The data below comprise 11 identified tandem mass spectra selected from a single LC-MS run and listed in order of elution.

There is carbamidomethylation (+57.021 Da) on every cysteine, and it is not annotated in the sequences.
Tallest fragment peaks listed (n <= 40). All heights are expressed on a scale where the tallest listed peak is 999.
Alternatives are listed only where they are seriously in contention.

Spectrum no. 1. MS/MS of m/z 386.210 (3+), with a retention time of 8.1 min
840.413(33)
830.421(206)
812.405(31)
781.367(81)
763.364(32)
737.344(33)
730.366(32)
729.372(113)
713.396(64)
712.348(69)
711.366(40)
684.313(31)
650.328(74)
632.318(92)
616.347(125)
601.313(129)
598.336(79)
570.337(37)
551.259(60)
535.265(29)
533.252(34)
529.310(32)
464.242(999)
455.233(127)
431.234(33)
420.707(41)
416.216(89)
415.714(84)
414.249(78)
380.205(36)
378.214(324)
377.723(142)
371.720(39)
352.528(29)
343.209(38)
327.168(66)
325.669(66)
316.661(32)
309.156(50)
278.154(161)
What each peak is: 278.154 = y2, 601.313 = y5, 729.372 = y6, 830.421 = y7, 415.714 = y7++, 464.242 = y8++, 352.528 = y9+++, 711.366 = y6-H2O, 712.348 = y6-NH3, 812.405 = y7-H2O, 455.233 = y8-H2O++, 431.234 = b8-H2O++, 380.205 = precursor-H2O+++, 309.156 = int. PTQ-H2O, 327.168 = int. PTQ, 551.259 = int. PTQHS, 650.328 = int. PTQHSV, 416.216 = y7++ isotope
Likeliest peptide: TKPTQHSVMK (very high, 99%)
Share of listed intensity explained: 62%
Species: Myxococcus xanthus

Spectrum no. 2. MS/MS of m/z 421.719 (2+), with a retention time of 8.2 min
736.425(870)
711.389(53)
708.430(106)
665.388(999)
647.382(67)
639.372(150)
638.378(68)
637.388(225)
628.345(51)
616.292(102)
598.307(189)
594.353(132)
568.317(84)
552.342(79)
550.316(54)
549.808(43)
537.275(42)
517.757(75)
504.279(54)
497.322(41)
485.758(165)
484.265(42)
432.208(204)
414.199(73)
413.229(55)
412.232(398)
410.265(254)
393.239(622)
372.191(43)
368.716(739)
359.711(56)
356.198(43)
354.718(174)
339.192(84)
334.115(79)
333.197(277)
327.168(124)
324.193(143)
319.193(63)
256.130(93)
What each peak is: 413.229 = y3, 484.265 = y4, 598.307 = y5, 711.389 = y6, 356.198 = y6++
Likeliest peptide: MINAHTR (high, 90%)
Share of listed intensity explained: 5%
Species: Myxococcus xanthus

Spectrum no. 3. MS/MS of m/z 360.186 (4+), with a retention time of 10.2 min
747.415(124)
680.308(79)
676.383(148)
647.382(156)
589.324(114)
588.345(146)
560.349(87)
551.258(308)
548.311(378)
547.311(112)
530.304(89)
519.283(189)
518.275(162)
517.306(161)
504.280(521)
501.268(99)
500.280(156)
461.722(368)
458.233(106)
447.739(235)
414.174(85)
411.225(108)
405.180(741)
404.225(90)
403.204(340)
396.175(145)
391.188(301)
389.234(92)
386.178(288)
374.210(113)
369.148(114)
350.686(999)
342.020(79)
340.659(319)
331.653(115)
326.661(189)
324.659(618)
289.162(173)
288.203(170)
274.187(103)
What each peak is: 289.162 = y2, 403.204 = y3, 680.308 = b5, 340.659 = b5++, 405.180 = b6++, 461.722 = b7++, 386.178 = y3-NH3, 331.653 = b5-H2O++, 396.175 = b6-H2O++
Likeliest peptide: ERQEHELINNR (very high, 99%)
Share of listed intensity explained: 29%

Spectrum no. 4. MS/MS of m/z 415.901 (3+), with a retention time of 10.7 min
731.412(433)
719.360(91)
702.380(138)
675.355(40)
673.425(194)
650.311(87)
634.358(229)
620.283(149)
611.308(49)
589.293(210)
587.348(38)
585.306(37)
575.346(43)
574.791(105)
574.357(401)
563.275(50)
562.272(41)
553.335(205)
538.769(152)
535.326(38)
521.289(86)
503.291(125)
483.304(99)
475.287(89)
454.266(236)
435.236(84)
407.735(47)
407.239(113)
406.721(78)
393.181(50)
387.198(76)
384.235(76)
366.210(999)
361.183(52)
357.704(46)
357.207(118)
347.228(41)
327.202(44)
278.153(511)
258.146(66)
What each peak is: 563.275 = y7, 650.311 = y8, 384.235 = b3, 483.304 = b4
Likeliest peptide: RNIVISGGTGSGK (high, 90%)
Share of listed intensity explained: 5%
Probably co-isolated: VPLKDMK (2+), giving 278.153 = y2, 393.181 = y3, 553.335 = b5, 634.358 = y5, 731.412 = y6

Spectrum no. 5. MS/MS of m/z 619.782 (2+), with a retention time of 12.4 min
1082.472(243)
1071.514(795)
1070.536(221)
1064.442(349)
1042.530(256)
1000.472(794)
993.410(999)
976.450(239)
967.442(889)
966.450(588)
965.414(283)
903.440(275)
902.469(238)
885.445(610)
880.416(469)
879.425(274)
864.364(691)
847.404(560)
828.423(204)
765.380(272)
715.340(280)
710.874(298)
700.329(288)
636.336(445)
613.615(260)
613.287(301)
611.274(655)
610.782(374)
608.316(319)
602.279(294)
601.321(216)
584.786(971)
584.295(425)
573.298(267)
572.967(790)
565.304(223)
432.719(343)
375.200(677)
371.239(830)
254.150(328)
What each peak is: 375.200 = y3, 432.719 = y7++, 864.364 = b8, 993.410 = b9, 1064.442 = b10, 700.329 = y6-NH3, 847.404 = y7-NH3, 976.450 = y8-NH3, 965.414 = a9, 610.782 = precursor-H2O++, 611.274 = precursor-NH3++
Likeliest peptide: GGMEFARDEAR (high, 90%)
Share of listed intensity explained: 31%
Probably co-isolated: ASISNEATGM[Oxidation]IK (2+), giving 565.304 = y5, 602.279 = b6, 636.336 = y6, 765.380 = y7, 879.425 = y8, 966.450 = y9

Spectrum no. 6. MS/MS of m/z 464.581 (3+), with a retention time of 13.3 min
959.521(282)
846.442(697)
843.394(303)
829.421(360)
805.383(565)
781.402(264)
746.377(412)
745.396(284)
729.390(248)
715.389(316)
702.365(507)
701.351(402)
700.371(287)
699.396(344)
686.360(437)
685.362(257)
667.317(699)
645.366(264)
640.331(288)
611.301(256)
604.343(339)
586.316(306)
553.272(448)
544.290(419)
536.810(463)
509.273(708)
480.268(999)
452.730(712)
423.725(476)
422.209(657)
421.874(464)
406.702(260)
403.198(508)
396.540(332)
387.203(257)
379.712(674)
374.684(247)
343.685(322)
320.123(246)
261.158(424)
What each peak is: 604.343 = y5, 846.442 = y7, 423.725 = y7++, 959.521 = y8, 480.268 = y8++, 536.810 = y9++, 320.123 = b3, 829.421 = y7-NH3
Likeliest peptide: GDFIINQSNQKK (high, 90%)
Share of listed intensity explained: 23%
Species: Myxococcus xanthus

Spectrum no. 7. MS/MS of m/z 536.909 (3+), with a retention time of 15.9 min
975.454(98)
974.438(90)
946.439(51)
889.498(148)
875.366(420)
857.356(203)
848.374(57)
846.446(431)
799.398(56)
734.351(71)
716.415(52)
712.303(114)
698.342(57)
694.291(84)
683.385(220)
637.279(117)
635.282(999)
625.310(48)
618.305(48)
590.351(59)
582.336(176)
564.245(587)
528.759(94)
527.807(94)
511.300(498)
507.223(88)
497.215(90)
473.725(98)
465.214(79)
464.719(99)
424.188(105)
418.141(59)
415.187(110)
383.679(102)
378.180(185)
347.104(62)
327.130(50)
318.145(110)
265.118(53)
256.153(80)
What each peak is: 378.180 = y3, 507.223 = y4, 564.245 = y5, 635.282 = y6, 318.145 = y6++, 734.351 = y7, 465.214 = y12+++, 712.303 = b7, 875.366 = b8, 974.438 = b9, 694.291 = b7-H2O, 857.356 = b8-H2O, 946.439 = a9, 347.104 = int. GEC, 418.141 = int. AGEC, 497.215 = int. PHFD
Likeliest peptide: GGTPHFDYVAGECAK (high, 90%)
Share of listed intensity explained: 53%
Species: Myxococcus xanthus

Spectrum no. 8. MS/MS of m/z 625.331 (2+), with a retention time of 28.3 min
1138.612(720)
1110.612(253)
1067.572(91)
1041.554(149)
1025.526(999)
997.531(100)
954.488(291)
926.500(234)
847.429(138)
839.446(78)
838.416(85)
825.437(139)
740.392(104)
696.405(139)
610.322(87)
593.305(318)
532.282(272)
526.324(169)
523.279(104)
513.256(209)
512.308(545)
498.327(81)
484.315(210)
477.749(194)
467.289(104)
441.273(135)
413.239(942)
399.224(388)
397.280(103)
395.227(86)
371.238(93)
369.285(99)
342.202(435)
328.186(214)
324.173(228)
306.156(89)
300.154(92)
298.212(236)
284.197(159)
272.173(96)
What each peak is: 740.392 = y6, 926.500 = y8, 532.282 = y9++, 324.173 = b3, 523.279 = y9-H2O++, 306.156 = b3-H2O
Likeliest peptide: SVHSVFEAFVK (high, 90%)
Share of listed intensity explained: 11%

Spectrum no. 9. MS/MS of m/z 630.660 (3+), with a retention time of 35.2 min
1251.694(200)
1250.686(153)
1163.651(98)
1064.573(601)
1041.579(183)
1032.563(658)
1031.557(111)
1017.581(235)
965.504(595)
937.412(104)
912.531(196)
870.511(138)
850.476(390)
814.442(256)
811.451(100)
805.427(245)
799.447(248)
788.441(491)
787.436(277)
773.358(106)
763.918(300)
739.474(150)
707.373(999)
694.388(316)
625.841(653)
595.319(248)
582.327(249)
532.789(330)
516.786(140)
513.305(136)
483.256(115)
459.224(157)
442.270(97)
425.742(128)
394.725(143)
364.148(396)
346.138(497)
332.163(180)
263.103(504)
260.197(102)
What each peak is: 595.319 = y4, 694.388 = y5, 850.476 = y7, 425.742 = y7++, 965.504 = y8, 483.256 = y8++, 1064.573 = y9, 532.789 = y9++, 1163.651 = y10, 582.327 = y10++, 1250.686 = y11, 625.841 = y11++, 707.373 = y12++, 763.918 = y13++, 814.442 = y14++, 263.103 = b2, 364.148 = b3, 805.427 = y14-H2O++, 346.138 = b3-H2O, 459.224 = b4-H2O, 1251.694 = y11 isotope
Likeliest peptide: DFTLYSVVDGVVKYER (very high, 99%)
Share of listed intensity explained: 66%
Species: Myxococcus xanthus
Probably co-isolated: LMFMILAPTPK (2+), giving 513.305 = y5, 739.474 = y7, 870.511 = y8, 1017.581 = y9

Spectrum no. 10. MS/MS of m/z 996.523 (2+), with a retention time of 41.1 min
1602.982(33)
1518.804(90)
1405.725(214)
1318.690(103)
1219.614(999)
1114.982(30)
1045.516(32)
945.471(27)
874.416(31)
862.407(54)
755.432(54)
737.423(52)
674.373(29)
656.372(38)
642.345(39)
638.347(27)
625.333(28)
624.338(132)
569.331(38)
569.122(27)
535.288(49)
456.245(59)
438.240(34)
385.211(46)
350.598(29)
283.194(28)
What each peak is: 862.407 = y8, 1219.614 = y11, 1318.690 = y12, 1405.725 = y13, 1518.804 = y14, 674.373 = b7, 385.211 = b4-H2O, 456.245 = b5-H2O, 569.331 = b6-H2O, 656.372 = b7-H2O, 755.432 = b8-H2O
Likeliest peptide: TLSTALSVPLFGVMDAVDR (high, 90%)
Share of listed intensity explained: 74%
Species: Myxococcus xanthus

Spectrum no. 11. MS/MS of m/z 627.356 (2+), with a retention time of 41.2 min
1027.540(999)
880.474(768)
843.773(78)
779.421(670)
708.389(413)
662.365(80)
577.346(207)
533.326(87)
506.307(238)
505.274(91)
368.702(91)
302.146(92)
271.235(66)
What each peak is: 506.307 = y4, 577.346 = y5, 708.389 = y6, 779.421 = y7, 880.474 = y8, 1027.540 = y9, 505.274 = y9-H2O++
Likeliest peptide: LLFTAMAFLAR (very high, 99%)
Share of listed intensity explained: 87%
Species: Myxococcus xanthus

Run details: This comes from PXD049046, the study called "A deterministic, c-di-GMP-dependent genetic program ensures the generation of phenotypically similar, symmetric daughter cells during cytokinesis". The sample analysed here came from Myxococcus xanthus. Experimental condition: material: cells; treatment: biotin 100 µM and cephalexin 35 µg/ml; time: 4 h; medium: 1% CTT liquid medium; extract: streptavidin enrichment of biotinylated proteins, on-bead tryptic digest. Cleavage enzyme: trypsin. Acquired on Orbitrap Exploris 480 with HCD.